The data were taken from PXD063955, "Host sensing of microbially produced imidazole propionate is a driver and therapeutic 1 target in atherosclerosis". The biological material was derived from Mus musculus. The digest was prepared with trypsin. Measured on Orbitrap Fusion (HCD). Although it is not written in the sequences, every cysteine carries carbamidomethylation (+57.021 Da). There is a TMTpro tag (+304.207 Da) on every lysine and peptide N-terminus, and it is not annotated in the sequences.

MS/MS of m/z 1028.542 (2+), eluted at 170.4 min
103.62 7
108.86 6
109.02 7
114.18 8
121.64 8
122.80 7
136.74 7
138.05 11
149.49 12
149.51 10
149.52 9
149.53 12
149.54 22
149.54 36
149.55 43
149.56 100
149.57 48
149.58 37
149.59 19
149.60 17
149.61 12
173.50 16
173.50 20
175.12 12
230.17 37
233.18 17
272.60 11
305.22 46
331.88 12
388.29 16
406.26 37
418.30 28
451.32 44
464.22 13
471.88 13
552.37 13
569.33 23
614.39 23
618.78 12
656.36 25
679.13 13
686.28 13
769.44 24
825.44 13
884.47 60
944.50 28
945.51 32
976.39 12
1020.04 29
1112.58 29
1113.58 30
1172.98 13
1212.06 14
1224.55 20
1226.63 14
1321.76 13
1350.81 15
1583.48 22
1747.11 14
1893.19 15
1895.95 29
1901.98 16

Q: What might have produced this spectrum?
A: TYSLDLDGGSEYK (confidence 0.99)

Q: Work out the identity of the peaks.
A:
451.32	y1
614.39	y2
944.50	y6
406.26	b1
569.33	b2
656.36	b3
769.44	b4
884.47	b5
1112.58	b7
1226.63	b9
1020.04	precursor-NH3++
305.22	tag ion
945.51	y6 iso1
1113.58	b7 iso1